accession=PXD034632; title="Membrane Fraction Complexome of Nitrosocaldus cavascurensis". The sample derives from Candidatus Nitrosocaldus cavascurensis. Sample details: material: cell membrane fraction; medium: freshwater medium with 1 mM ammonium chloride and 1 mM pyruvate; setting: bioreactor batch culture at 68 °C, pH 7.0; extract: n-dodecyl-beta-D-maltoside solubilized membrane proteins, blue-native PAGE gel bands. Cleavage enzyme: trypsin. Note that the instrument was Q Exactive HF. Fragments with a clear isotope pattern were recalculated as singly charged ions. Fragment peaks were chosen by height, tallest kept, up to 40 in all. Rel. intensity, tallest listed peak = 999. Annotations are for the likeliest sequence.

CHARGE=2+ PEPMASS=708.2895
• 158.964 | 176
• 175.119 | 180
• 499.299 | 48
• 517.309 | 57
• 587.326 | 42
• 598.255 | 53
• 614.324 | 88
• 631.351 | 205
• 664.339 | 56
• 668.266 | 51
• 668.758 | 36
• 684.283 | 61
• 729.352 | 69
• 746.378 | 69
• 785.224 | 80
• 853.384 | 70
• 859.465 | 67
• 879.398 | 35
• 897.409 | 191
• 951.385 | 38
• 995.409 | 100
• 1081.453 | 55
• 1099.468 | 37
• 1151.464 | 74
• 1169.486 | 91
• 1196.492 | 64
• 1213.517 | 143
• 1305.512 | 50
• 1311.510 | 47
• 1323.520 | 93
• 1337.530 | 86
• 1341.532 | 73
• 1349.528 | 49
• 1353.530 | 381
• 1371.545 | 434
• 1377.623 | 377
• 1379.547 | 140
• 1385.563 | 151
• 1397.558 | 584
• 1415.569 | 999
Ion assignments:
175.119 y1
517.309 y4
631.351 y5
746.378 y6
859.465 y7
1099.468 y9
1213.517 y10
785.224 b7
499.299 y4-H2O
614.324 y5-NH3
729.352 y6-NH3
995.409 y8-NH3
1081.453 y9-H2O
1196.492 y10-NH3
598.255 y10-H2O++
1311.510 y11-NH3
1415.569 p
Interpretation: SDNSDLDNTQIR, carrying a calcium ion in place of two protons (+37.947 Da) at an undetermined site
P(correct): 90%
Protein match: Putative Surface associated S-layer protein (NCAV_0187, A0A2K5AP30); Precursor neutral mass: 1414.564 Da